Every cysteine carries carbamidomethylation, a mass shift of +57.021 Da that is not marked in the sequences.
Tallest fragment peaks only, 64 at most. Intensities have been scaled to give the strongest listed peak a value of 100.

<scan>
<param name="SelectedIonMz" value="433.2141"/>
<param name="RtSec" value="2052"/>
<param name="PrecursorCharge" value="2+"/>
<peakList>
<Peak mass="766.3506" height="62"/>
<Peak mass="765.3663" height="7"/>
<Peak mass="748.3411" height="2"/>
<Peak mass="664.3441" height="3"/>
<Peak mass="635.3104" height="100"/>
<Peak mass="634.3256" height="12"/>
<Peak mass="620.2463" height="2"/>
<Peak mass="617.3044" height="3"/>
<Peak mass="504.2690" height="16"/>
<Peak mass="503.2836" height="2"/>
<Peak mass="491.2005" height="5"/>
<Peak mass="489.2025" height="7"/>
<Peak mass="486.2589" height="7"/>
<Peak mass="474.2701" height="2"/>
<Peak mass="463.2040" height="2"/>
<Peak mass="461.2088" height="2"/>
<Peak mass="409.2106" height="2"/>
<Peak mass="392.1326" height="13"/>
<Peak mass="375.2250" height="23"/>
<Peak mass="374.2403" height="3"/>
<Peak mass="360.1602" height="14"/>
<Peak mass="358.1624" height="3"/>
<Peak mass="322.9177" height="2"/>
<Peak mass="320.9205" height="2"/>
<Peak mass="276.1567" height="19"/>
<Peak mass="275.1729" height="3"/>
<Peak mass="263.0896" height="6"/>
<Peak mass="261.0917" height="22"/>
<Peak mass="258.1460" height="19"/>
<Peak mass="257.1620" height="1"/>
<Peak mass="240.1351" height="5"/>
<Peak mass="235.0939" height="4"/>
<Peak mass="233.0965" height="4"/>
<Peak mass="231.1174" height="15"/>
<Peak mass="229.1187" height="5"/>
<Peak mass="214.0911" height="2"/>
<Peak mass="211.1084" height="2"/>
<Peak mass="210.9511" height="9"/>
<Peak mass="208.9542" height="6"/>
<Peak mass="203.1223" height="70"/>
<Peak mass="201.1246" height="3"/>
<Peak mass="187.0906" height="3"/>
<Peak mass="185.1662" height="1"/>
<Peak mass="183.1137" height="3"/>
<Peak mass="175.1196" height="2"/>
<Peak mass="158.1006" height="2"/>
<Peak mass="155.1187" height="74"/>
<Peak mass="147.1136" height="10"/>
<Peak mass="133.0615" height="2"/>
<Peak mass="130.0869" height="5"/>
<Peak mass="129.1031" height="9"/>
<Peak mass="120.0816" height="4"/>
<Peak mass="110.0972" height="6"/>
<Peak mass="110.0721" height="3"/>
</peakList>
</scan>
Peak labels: y1-H2O (129.1031) | y1-NH3 (130.0869) | y1 (147.1136) | internal EV-CO (201.1246) | a2 (203.1223) | internal EV-H2O (211.1084) | internal EV (229.1187) | b2 (231.1174) | internal ME-CO (233.0965) | internal MM-CO (235.0939) | y2-H2O (258.1460) | internal ME (261.0917) | internal MM (263.0896) | y2 (276.1567) | internal EVQ(deam) (358.1624) | internal MEV (360.1602) | y3 (375.2250) | internal MME (392.1326) | a4 (463.2040) | y4-H2O (486.2589) | internal MEVQ(deam) (489.2025) | b4 (491.2005) | y4 (504.2690) | y5-H2O (617.3044) | y5 (635.3104) | y6-H2O (748.3411) | y6 (766.3506)
Candidate: VMMEVQ(deam)K - 0.99
Mods: deamidation on Q6
Formula: C36H64N8O12S2
Monoisotopic mass: 864.4085 Da
Precursor error: +5.9 ppm
Share of listed intensity explained: 73%
From protein: Mediator of RNA polymerase II transcription subunit 7 (MED7, O43513)
Residues the ladder does not order: none

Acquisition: Sample origin: Homo sapiens. Protein digestion was performed with trypsin. Note that fragmentation was by HCD.